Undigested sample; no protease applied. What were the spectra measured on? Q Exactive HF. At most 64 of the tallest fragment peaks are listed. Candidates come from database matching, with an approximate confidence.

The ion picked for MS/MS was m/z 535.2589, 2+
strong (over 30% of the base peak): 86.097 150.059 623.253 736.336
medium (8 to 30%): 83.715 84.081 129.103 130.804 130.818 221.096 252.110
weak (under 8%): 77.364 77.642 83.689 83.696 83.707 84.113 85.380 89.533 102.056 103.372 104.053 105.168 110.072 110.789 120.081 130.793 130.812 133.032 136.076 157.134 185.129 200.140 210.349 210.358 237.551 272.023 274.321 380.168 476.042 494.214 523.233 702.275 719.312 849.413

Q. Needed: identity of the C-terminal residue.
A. Methionine, symbol M.

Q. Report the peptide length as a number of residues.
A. Number of residues: 9.

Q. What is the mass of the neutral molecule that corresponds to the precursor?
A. The value is 1068.503 Da, the product of (m/z − 1.00728) and 2.

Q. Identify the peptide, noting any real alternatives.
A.
#1 NHQNEIIAM (high, 99%)

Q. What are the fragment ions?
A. imm L/I at 86.097, imm E at 102.056, imm M at 104.053, imm H at 110.072, y1 at 150.059, internal IA-CO at 157.134, internal IA at 185.129, y2 at 221.096, b2 at 252.110, b3 at 380.168, b4 at 494.214, b5 at 623.253, b6-NH3 at 719.312, b6 at 736.336, b7 at 849.413

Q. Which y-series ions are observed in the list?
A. y1 and y2.

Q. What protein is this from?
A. DNA polymerase alpha catalytic subunit (POLA1, P09884), residues 552 to 560.